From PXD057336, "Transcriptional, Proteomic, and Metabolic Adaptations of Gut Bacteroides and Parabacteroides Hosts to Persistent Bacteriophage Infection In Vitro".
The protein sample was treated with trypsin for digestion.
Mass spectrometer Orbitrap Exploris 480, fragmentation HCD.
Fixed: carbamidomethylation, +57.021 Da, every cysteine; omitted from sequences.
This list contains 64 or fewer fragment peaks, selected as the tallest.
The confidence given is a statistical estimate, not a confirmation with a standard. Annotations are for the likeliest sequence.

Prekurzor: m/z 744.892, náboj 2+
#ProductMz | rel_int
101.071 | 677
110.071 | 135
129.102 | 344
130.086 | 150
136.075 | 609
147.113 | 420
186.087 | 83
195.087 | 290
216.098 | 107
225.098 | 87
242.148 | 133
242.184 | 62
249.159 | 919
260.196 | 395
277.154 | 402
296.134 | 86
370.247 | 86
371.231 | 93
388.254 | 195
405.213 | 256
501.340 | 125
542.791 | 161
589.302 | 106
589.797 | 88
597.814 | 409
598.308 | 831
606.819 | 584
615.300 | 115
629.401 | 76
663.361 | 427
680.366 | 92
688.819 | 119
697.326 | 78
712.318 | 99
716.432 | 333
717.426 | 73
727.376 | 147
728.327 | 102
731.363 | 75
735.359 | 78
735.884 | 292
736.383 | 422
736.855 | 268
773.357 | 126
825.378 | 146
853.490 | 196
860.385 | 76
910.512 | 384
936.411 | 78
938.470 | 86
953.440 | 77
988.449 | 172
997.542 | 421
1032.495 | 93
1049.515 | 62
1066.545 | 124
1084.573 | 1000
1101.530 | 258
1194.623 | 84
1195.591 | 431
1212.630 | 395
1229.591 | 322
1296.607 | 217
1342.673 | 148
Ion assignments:
1084.573	y10
249.159	a2
598.308	y11-NH3^2+
101.071	imm. Q
136.075	imm. Y
606.819	y11^2+
663.361	y12^2+
736.383	parent-NH3^2+
997.542	y9
147.113	y1
597.814	y11-H2O^2+
277.154	b2
1212.630	y11
260.196	y2
910.512	y8
129.102	y1-H2O
716.432	y6
1229.591	b11
735.884	parent-H2O^2+
195.087	int(GH)
1101.530	b10
405.213	b3
853.490	y7
388.254	y3
988.449	b9
542.791	y10^2+
130.086	y1-NH3
1342.673	b12
110.071	imm. H
242.148	int(LQ)
773.357	b7
501.340	y4
615.300	b11^2+
216.098	int(QS)
371.231	y3-NH3
225.098	int(HS)
370.247	y3-H2O
1194.623	y11-H2O
629.401	y5
860.385	b8
242.184	y2-H2O
ID: YLQSSGHSQIQLK (confident)
Modifications: none
Formula: C65H105N19O21
Explained intensity: 82%
Bonds covered: 12 of 12
Protein match: HAD family hydrolase (DWX27_18820, A0A412P239)
Position in protein: 9-21
Measured neutral mass: 1487.769 Da
Stretches of unproven order: none